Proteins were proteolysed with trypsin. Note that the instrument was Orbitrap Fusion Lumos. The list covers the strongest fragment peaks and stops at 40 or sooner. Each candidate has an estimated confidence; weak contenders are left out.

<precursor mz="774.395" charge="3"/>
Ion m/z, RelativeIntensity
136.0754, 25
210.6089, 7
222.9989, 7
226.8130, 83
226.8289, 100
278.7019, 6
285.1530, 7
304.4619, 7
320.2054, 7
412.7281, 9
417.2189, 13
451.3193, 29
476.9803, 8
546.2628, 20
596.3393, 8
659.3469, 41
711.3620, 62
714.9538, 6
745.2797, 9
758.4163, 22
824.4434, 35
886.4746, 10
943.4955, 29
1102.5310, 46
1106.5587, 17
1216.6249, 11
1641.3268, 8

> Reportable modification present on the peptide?
Yes (a TMTpro tag on the N-terminus).

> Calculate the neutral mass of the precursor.
The m/z less the proton mass (1.00728), all multiplied by 3, is 2320.163 Da.

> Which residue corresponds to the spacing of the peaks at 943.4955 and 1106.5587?
The gap is 163.0632, which matches tyrosine (Y), residue mass 163.0633.

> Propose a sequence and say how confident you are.
- [TMTpro]-YGADIYDIYGQVIEGQGR [high, 99%]

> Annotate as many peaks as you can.
m/z 136.0754: imm Y
m/z 285.1530: internal GQV
m/z 417.2189: y4
m/z 546.2628: y5
m/z 596.3393: b3
m/z 659.3469: y6
m/z 711.3620: b4
m/z 758.4163: y7
m/z 824.4434: b5
m/z 886.4746: y8
m/z 943.4955: y9
m/z 1102.5310: b7
m/z 1106.5587: y10

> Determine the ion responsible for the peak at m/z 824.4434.
The signal at m/z 824.4434 is annotated b5: the first 5 residues (YGADI), charge 1+.

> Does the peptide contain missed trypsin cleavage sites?
There are none.